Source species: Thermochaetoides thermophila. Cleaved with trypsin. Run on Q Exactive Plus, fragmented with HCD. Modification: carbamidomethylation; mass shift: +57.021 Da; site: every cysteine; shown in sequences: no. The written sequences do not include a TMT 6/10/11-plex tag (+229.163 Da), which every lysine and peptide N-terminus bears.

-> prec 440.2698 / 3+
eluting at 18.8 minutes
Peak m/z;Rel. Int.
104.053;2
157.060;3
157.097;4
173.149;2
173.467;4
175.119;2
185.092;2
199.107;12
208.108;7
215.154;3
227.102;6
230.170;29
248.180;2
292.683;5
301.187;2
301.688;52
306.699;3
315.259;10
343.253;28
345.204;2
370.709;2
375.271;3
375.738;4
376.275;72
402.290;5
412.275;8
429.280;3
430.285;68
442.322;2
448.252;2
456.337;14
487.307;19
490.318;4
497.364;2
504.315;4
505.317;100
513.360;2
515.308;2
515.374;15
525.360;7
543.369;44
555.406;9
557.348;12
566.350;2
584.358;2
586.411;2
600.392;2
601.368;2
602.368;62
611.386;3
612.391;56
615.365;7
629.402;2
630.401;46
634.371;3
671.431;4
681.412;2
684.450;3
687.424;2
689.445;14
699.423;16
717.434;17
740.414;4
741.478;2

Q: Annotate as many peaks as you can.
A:
376.275 → y1 +K
505.317 → y2 +E
602.368 → y3 +P
301.688 → y3^2+
345.204 → y4^2+ +S
343.253 → b1 +L
430.285 → b2 +S
543.369 → b3 +L
630.401 → b4 +S
717.434 → b5 +S
487.307 → y2-H2O
584.358 → y3-H2O
292.683 → y3-H2O^2+
412.275 → b2-H2O
525.360 → b3-H2O
612.391 → b4-H2O
699.423 → b5-H2O
315.259 → a1
402.290 → a2
515.374 → a3
157.097 → int(SP-CO)
185.092 → int(SP)
199.107 → int(PE-CO)
227.102 → int(PE)
230.170 → cleaved tag

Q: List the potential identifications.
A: LSLSSPEK
Confidence: secure

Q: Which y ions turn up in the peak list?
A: y1, y2, y3 and y4.

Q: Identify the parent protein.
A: Dl-glycerol-3-phosphatase-like protein (CTHT_0059930, G0SEW4, Chaetomium thermophilum), residues 163 to 170.